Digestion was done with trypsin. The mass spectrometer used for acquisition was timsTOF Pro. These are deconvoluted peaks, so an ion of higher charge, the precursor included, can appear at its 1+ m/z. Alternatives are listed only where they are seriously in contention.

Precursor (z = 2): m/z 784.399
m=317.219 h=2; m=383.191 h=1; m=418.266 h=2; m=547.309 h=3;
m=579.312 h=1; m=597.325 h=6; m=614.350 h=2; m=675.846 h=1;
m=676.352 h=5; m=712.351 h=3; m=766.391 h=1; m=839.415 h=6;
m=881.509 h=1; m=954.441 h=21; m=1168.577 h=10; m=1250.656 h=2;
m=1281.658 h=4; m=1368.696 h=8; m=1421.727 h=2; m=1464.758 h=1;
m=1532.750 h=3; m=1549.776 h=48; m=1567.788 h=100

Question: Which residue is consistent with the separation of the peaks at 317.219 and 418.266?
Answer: The residue mass of threonine (T) is 101.048, which matches the gap of 101.047.

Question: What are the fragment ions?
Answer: 317.22 (y3) | 418.27 (y4) | 547.31 (y5) | 676.35 (y6) | 839.42 (y7) | 954.44 (y8) | 1168.58 (y9) | 1281.66 (y10) | 1368.70 (y11) | 614.35 (b5) | 675.85 (y11-H2O 2+) | 1421.73 (y12-H2O) | 383.19 (b4-NH3) | 597.33 (b5-NH3) | 712.35 (b6-NH3) | 1567.79 (precursor)

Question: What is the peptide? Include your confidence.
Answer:
* QASLK[hydroxyisobutyryl]DYEETIGK: 0.90

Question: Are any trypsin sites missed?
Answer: No, none.

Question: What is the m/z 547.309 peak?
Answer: The identity of the m/z 547.309 peak is y5: the last 5 residues (ETIGK), charge 1+.

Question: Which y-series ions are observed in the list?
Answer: y3, y4, y5, y6, y7, y8, y9, y10 and y11.

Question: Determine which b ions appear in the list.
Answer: b5.